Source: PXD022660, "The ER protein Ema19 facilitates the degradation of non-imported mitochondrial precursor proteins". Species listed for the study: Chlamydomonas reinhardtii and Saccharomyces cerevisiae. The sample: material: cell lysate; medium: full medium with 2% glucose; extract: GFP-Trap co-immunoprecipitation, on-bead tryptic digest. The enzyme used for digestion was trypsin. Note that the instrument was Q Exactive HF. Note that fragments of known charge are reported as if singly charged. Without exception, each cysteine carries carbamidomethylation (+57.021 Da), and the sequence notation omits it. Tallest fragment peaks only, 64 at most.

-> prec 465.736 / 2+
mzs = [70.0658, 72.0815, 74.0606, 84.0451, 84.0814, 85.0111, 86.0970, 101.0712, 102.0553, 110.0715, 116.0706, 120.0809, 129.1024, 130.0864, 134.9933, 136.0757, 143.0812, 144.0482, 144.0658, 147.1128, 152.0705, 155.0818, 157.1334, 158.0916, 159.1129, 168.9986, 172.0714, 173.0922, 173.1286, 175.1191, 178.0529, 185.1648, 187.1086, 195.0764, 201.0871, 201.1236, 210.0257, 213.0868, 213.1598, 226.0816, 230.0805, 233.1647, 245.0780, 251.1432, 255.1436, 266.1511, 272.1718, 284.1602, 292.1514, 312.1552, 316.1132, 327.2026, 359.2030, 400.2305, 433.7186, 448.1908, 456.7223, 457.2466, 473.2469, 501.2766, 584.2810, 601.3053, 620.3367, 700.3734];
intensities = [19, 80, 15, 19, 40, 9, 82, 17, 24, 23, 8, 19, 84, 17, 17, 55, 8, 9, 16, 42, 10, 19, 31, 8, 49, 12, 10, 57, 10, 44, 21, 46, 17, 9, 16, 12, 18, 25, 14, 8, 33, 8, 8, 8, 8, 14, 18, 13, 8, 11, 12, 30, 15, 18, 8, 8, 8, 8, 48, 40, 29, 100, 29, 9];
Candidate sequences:
1. (+42.01)-TSVQNSPR (confidence 99%)
PTMs: acetylation on the N-terminus
Elemental formula: C37H63N13O15
Theoretical neutral mass: 929.4567 Da
Matched intensity: 32%
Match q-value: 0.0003
Protein match: Guanine nucleotide-binding protein subunit gamma (STE18, P18852)
Location: 2-9
Protein's organism: Saccharomyces cerevisiae
Neutral mass: 929.457 Da
Annotation: 175.12 y1 | 272.17 y2 | 359.20 y3 | 473.25 y4 | 601.31 y5 | 700.37 y6 | 144.07 b1 | 158.09 y1-NH3 | 255.14 y2-NH3 | 584.28 y5-NH3 | 292.15 y5-H2O^2 | 213.09 b2-H2O | 312.16 b3-H2O | 116.07 a1 | 70.07 immonium P | 72.08 immonium V | 74.06 immonium T | 84.05 immonium Q-NH3 | 101.07 immonium Q